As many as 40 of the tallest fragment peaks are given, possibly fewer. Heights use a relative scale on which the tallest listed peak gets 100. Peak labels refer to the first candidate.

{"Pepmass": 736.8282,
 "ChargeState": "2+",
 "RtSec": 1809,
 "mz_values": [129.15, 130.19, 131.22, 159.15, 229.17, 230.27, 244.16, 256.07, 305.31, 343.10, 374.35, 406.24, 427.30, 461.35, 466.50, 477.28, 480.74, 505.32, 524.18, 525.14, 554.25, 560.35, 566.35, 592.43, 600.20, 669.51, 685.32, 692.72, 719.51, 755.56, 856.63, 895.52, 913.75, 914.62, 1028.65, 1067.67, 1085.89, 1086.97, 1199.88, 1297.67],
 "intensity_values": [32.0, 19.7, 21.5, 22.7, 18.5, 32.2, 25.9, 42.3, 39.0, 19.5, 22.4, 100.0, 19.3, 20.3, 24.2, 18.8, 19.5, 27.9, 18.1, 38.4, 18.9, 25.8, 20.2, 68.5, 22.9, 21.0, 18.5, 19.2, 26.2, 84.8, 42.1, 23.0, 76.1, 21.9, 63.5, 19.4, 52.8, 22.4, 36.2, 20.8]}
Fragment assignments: 305.31 is y3; 406.24 is y4; 505.32 is y5; 592.43 is y6; 755.56 is y7; 856.63 is y8; 913.75 is y9; 1028.65 is y10; 1085.89 is y11; 1199.88 is y12; 159.15 is b2; 560.35 is b6; 1067.67 is b11; 129.15 is y1-H2O; 230.27 is y2-H2O; 895.52 is y9-H2O; 1297.67 is y13-NH3; 692.72 is y14-H2O(2+); 256.07 is b3-H2O; 427.30 is b5-H2O; 131.22 is a2; 600.20 is b7-NH3 or y12(2+); 914.62 is y9 M+1; 1086.97 is y11 M+1
Possible identities: {"ASDNGDGTYSVTGTK": "confident, 99%"}
Elemental formula: C59H93N17O27
Theoretical neutral mass: 1471.6427 Da
Mass error: -0.6 ppm
Share of listed intensity explained: 73%
Bonds covered: 11 of 14
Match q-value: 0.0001
From protein: 3-methylmercaptopropionyl-CoA dehydrogenase (DR_2361, Q9RRX1)
Organism: Deinococcus radiodurans
Neutral mass: 1471.642 Da

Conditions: The enzyme used for digestion was trypsin. Fragmentation used: HCD. Fragment tolerance: 0.5 m/z.